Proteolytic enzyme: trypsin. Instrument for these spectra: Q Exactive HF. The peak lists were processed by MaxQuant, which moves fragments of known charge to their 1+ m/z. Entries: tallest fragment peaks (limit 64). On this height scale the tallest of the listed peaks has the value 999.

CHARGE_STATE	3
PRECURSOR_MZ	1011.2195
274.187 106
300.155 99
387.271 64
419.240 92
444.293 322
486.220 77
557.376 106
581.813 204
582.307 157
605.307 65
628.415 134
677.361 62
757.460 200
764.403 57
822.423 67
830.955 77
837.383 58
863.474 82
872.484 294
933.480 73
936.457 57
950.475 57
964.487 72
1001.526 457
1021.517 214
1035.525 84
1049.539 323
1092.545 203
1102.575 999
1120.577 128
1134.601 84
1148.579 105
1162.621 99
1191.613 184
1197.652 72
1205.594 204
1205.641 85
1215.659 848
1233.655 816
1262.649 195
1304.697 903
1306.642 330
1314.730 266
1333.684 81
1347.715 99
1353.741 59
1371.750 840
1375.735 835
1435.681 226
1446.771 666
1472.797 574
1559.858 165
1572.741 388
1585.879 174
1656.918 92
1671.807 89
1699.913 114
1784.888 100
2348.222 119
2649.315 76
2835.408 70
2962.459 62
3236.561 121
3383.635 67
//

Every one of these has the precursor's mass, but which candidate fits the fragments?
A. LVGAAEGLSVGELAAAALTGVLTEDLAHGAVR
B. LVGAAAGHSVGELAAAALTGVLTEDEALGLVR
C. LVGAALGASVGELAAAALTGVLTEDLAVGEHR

LVGAAAGHSVGELAAAALTGVLTEDEALGLVR, listed as B. The counts of b and y ions that match are 1 for A, 26 for B and 0 for C.

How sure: 99%
Ions assigned:
y_2 274.187
internal GEL 300.155
y_3 387.271
y_4 444.293
y_5 557.376
b_13^2 581.813
y_6 628.415
y_7 757.460
b_9 764.403
b_19^2 830.955
b_10 863.474
y_8 872.484
y_9 1001.526
b_12 1049.539
y_10 1102.575
b_13 1162.621
y_11-H2O 1197.652
y_11 1215.659
b_14 1233.655
b_15 1304.697
y_12 1314.730
y_13-H2O 1353.741
y_13 1371.750
b_16 1375.735
b_17 1446.771
y_14 1472.797
b_18 1559.858
y_15 1585.879
y_16 1656.918
b_20-H2O 1699.913